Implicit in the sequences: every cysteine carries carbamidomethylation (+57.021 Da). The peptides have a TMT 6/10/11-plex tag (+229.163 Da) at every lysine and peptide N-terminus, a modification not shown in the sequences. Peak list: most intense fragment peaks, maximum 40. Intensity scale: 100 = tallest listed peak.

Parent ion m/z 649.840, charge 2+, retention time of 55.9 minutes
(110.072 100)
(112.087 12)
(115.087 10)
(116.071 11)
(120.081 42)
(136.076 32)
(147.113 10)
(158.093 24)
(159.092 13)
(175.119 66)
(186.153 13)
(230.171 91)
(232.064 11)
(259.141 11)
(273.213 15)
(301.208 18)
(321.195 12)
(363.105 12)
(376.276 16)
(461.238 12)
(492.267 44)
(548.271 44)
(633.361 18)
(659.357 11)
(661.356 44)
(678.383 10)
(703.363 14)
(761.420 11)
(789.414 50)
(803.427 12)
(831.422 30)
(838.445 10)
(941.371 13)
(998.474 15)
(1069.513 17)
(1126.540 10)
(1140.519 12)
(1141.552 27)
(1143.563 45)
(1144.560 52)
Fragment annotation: 175.119: y1 +R; 838.445: y7; 998.474: y8 +C; 301.208: b1 +A; 461.238: b2 +C; 548.271: b3 +S; 661.356: b4 +L; 789.414: b5 +Q; 158.093: y1-NH3; 259.141: y2-NH3; 273.213: a1; 633.361: a4; 761.420: a5; 112.087: imm R-NH3; 120.081: imm F; 230.171: cleaved tag
Sequence: ACSLQFSTR
Conf.: 99%
Modified residues: only the fixed ones
Calculated mass: 1297.6652 Da
Explained intensity: 47%
Bonds covered: 6 of 8
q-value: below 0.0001
Measured neutral mass: 1297.665 Da
Residues whose order the peaks leave open: F6-T8

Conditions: The sample was taken from Drosophila melanogaster. Conditions of this sample: extract: iPOND streptavidin pull-down of EdU-labelled nascent chromatin; multiplexed conditions: EdU pulse and thymidine chase replicates. Peptides were generated by digestion with trypsin. Acquired with HCD fragmentation.